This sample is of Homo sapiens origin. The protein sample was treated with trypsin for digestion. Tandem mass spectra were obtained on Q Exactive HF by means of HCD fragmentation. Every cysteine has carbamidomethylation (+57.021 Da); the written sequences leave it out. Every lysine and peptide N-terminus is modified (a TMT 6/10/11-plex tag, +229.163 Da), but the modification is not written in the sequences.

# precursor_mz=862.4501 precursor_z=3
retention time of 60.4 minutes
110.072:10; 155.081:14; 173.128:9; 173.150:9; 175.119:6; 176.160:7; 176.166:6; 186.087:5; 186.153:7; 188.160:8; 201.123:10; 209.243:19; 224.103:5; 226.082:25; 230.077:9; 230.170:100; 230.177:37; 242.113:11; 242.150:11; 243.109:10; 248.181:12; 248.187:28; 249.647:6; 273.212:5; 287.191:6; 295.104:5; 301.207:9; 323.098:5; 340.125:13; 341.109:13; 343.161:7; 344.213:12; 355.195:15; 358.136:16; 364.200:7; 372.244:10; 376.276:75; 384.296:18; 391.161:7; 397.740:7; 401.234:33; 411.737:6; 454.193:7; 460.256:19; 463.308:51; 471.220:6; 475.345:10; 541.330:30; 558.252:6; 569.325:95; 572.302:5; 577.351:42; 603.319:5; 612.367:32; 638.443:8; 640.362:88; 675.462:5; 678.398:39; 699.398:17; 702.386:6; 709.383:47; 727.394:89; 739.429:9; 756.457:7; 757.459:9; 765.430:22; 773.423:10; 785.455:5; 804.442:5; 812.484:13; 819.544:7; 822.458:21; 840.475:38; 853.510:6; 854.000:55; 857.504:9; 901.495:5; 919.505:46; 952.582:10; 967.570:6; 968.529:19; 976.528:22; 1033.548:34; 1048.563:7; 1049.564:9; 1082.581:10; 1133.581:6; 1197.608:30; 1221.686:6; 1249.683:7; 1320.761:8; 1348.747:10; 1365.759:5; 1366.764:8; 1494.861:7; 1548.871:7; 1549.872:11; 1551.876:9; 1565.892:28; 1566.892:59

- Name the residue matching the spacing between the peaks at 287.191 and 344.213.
  That is a gap of 57.022, so it matches glycine (G) (residue mass 57.021).

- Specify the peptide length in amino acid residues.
  Its length is 23 residues.

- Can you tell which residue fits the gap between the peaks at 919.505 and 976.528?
  Difference 57.023, in line with glycine (G) (residue mass 57.021).

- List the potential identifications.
    GGGPAASLQNDLNQGGPGSTNSK (confidence 99%)

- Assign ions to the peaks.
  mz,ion
155.081,internal-GP
173.128,internal-SL-CO
186.087,internal-QG
201.123,internal-SL
224.103,internal-PGS-H2O
230.077,internal-ND
230.170,whole tag
242.113,internal-PGS
242.150,internal-LQ
243.109,internal-QN
287.191,b1
343.161,internal-NDL
344.213,b2
358.136,internal-QND
376.276,y1
401.234,b3
460.256,y7^2+
463.308,y2
471.220,internal-LQND
541.330,a5
569.325,b5
572.302,y10-H2O^2+
577.351,y3
612.367,a6
640.362,b6
678.398,y4
699.398,a7
709.383,b7-H2O
727.394,b7
765.430,y5
804.442,y6-H2O
812.484,a8
822.458,y6
840.475,b8
901.495,y7-H2O
919.505,y7
968.529,b9
976.528,y8
1033.548,y9
1082.581,b10
1197.608,b11